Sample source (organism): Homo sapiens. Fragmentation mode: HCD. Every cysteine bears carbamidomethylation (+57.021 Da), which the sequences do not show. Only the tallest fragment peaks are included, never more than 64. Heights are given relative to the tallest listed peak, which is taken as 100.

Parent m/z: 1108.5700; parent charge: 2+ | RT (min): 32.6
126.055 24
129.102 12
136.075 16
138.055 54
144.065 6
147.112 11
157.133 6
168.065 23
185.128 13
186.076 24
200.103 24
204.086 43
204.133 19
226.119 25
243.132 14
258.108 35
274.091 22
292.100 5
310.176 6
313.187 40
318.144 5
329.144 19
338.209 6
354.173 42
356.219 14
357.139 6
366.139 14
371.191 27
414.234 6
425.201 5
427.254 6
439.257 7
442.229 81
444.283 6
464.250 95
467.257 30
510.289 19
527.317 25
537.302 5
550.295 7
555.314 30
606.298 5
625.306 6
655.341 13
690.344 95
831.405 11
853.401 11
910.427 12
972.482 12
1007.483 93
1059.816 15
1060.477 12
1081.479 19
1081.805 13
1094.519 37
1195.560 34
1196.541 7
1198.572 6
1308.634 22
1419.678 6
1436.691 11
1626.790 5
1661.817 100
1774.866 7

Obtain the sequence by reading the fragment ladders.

The neutral mass is 2215.125 Da for the 2+ precursor at m/z 1108.5700.

From a start of water plus a proton (19.018), the y ions read from the C-terminal end:
y1 147.112: +128.094 = K
y2 204.133: +57.021 = G
y4 464.250: +260.117 = tentatively L/I + M(+15.99), or P + Y, order unknown
y6 690.344: +226.094 = tentatively E + P, order unknown
y7 853.401: +163.057 = Y
y8 910.427: +57.026 = G
y9 1007.483: +97.056 = P
y10 1094.519: +87.036 = S
y11 1195.560: +101.041 = T
y12 1308.634: +113.074 = L/I
y13 1436.691: +128.057 = Q
y15 1661.817: +225.126 = tentatively P + Q, order unknown
Delta (MH+ - last y): 554.32 = an unassigned stretch

b series, N-terminal end first, starting from the mass of a proton (1.007):
b2 185.128: +184.121 = tentatively A + L/I, order unknown
b3 313.187: +128.059 = Q
b4 442.229: +129.042 = E
b5 555.314: +113.085 = L/I

Putting the steps together: (184.121 Da)QEL(225.126 Da)QLTSPGY(226.094 Da)(260.117 Da)GK. This is not a full sequence. I and L are not distinguished.

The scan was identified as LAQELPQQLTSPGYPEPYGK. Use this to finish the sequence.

The gap of 184.121 is LA, calculated 184.121.
The gap of 225.126 is PQ, calculated 225.111.
The gap of 226.094 is PE, calculated 226.095.
The gap of 260.117 is PY, calculated 260.116.
Calculated mass 2215.116 Da; observed 2215.125 Da.

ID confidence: near certain, 99%
Assignments: y1-H2O at 129.102; Y immonium at 136.075; y1 at 147.112; a2 at 157.133; b2 at 185.128; int(AQ) at 200.103; y2 at 204.133; int(PQ) at 226.119; int(EL) at 243.132; int(QE) at 258.108; b3 at 313.187; int(PGY) at 318.144; int(AQE) at 329.144; int(QEL) at 371.191; a4 at 414.234; b4-NH3 at 425.201; b4 at 442.229; y4 at 464.250; int(LPQQ) at 467.257; a5 at 527.317; b5-H2O at 537.302; b5 at 555.314; int(PQQLTS) at 655.341; y6 at 690.344; y15 2+ at 831.405; y7 at 853.401; y8 at 910.427; y9 at 1007.483; y10 at 1094.519; y11 at 1195.560; y12 at 1308.634; y13-NH3 at 1419.678; y13 at 1436.691; y15 at 1661.817